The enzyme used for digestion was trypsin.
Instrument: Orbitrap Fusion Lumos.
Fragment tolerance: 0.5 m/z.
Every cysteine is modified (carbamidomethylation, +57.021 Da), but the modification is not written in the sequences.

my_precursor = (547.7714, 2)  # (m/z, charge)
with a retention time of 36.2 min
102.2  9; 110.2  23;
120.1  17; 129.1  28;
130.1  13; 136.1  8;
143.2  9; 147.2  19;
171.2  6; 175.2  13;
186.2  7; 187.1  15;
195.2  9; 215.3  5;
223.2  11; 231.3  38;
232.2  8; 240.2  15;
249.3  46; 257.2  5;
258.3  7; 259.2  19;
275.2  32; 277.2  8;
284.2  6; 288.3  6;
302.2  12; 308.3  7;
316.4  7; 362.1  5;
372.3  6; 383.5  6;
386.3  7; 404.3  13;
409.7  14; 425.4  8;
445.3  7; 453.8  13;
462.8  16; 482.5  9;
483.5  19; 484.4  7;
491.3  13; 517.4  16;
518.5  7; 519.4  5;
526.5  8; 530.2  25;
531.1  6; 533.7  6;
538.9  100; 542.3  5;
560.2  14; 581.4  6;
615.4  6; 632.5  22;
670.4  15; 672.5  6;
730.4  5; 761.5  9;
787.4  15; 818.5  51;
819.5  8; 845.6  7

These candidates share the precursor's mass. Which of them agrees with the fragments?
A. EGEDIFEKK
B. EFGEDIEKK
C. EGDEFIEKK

B, namely EFGEDIEKK. b and y ions with a match: 6 for A, 13 for B and 8 for C.

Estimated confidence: 99%
Fragment annotation:
| m/z | ion |
|---|---|
| 147.2 | y1 |
| 275.2 | y2 |
| 404.3 | y3 |
| 517.4 | y4 |
| 632.5 | y5 |
| 761.5 | y6 |
| 818.5 | y7 |
| 409.7 | y7++ |
| 483.5 | y8++ |
| 277.2 | b2 |
| 129.1 | y1-H2O |
| 257.2 | y2-H2O |
| 258.3 | y2-NH3 |
| 386.3 | y3-H2O |
| 615.4 | y5-NH3 |
| 259.2 | b2-H2O |
| 445.3 | b4-H2O |
| 560.2 | b5-H2O |
| 102.2 | a1 |
| 249.3 | a2 |
| 538.9 | precursor-H2O++ |
| 120.1 | immonium F |
| 518.5 | y4 M+1 |
| 819.5 | y7 M+1 |